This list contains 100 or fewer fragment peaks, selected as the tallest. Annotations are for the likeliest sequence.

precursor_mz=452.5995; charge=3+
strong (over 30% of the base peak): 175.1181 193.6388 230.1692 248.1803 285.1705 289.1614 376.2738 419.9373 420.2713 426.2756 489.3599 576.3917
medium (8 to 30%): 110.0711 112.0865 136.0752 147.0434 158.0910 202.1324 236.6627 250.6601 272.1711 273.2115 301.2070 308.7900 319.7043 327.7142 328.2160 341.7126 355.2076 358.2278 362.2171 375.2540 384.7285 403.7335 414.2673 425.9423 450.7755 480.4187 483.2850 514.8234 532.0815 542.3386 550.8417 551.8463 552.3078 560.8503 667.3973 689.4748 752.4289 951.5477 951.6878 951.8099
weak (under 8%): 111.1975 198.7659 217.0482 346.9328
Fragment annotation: 112.0865 is immonium R-NH3, 193.6388 is b1^2, 230.1692 is tag ion, 250.6601 is b2^2, 285.1705 is b3-H3PO4^2, 341.7126 is b4-H3PO4^2, 376.2738 is y1, 419.9373 is p-H3PO4^3, 483.2850 is b2-NH3, 489.3599 is y2, 576.3917 is y3, 689.4748 is y4
Best candidate: [TMT6plex]-RNS[Phospho]LSIK[TMT6plex]
Confidence in the match: 0.99
Other possibilities: nothing close
Chemical formula: C50[13C]8H105N14[15N]2O18P
Calculated mass: 1354.7739 Da
Precursor error: +2.0 ppm
Share of listed intensity explained: 42%
Cleavages seen: 6 of 6
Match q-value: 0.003
Source protein: MIR domain-containing protein (CHLRE_16g665450v5, A0A2K3CTW4)
Residues: 2317-2323
Neutral mass: 1354.777 Da
Order taken from the database: none

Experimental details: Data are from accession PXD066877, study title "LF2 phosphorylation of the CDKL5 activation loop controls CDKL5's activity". Sampled organism(s): Chlamydomonas reinhardtii. Recorded for this sample: method: TMT 6-plex, Q Exactive Plus. Enzymatic digestion was performed using trypsin. Fragmentation used: HCD.